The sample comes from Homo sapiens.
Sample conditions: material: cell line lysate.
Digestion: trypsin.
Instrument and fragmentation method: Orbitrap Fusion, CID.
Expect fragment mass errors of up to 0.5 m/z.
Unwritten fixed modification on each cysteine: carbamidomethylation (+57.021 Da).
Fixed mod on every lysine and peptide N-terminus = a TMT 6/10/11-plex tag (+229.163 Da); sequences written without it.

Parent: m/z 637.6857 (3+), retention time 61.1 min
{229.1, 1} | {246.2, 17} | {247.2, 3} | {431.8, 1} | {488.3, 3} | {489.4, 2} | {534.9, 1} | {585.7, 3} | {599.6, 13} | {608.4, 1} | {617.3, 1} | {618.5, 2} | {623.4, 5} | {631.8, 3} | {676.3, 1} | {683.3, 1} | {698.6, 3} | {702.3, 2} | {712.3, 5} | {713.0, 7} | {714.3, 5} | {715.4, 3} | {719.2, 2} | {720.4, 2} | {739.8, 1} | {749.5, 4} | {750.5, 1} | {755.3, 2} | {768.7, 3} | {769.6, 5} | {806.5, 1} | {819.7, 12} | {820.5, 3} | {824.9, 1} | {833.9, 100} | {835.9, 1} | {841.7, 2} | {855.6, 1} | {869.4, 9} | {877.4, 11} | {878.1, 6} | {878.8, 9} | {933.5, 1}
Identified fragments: 246.2 = y2 | 488.3 = y4 | 714.3 = y6 | 755.3 = y13^2 | 749.5 = b5 | 599.6 = b9^2 | 833.9 = b13^2 | 869.4 = b14^2 | 631.8 = precursor-H2O^3 | 715.4 = y6+i | 750.5 = b5+i
Ranking:
1) ATSFLLALEPELEAR, carrying a sodium ion in place of a proton (+21.982 Da) at an undetermined site 0.90
Measured neutral mass: 1910.035 Da